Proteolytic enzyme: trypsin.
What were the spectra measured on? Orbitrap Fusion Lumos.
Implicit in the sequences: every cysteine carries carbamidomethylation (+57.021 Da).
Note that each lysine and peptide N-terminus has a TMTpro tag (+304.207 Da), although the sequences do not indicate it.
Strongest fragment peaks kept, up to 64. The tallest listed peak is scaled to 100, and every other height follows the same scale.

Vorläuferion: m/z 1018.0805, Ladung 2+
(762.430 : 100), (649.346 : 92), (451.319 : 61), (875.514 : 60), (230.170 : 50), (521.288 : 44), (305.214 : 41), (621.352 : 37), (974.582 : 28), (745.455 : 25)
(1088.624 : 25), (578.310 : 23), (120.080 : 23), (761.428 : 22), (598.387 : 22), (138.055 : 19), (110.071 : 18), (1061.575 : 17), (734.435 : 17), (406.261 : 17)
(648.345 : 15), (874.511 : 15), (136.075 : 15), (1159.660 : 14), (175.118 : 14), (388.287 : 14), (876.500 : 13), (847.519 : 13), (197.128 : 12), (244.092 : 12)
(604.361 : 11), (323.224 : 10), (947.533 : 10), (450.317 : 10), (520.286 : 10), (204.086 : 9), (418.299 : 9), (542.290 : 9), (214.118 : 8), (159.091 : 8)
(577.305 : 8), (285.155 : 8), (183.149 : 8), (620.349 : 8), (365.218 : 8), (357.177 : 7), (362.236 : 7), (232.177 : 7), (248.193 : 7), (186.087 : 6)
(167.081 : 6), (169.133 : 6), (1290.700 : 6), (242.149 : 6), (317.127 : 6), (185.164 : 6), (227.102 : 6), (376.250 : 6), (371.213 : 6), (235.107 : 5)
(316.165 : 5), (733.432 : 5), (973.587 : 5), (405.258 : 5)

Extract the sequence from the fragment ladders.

The precursor m/z of 1018.0805 at charge 2+ translates to a neutral mass of 2034.146 Da.

y-ion series, C-terminus onward, starting at 19.018 (water plus a proton):
y1 451.319: +432.301 = K(+304.21)
y2 598.387: +147.068 = F
y3 745.455: +147.068 = F
y4 876.500: +131.045 = M
y5 947.533: +71.033 = A
y6 1061.575: +114.042 = N
Step from the last y ion to MH+: 973.58 = an open gap

Here is the b series, read from the N-terminus and starting from a proton (1.007):
b1 406.261: +405.254 = T with the terminal +304.21
b2 521.288: +115.027 = D
b3 578.310: +57.022 = G
b4 649.346: +71.036 = A
b5 762.430: +113.084 = L/I
b6 875.514: +113.084 = L/I
b7 974.582: +99.068 = V
b8 1088.624: +114.042 = N
b9 1159.660: +71.036 = A
b10 1290.700: +131.040 = M
MH+ less water exceeds the last b ion by 726.44, corresponding to an open gap

Matched to TDGALLVNAMFFK, 2034.147 Da calc. The steps do not tell L from I, so the letters chosen there are not shown by the ladders.

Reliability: 99%
Ion assignments: 120.080 [Imm-F] | 186.087 [int. NA] | 214.118 [int. VN] | 242.149 [int. GAL] | 244.092 [int. DGA] | 285.155 [int. VNA] | 305.214 [whole tag] | 317.127 [int. NAM] | 357.177 [int. DGAL] | 406.261 [b1] | 451.319 [y1] | 521.288 [b2] | 578.310 [b3] | 598.387 [y2] | 621.352 [a4] | 649.346 [b4] | 734.435 [a5] | 745.455 [y3] | 762.430 [b5] | 847.519 [a6] | 875.514 [b6] | 876.500 [y4] | 947.533 [y5] | 974.582 [b7] | 1061.575 [y6] | 1088.624 [b8] | 1159.660 [b9] | 1290.700 [b10]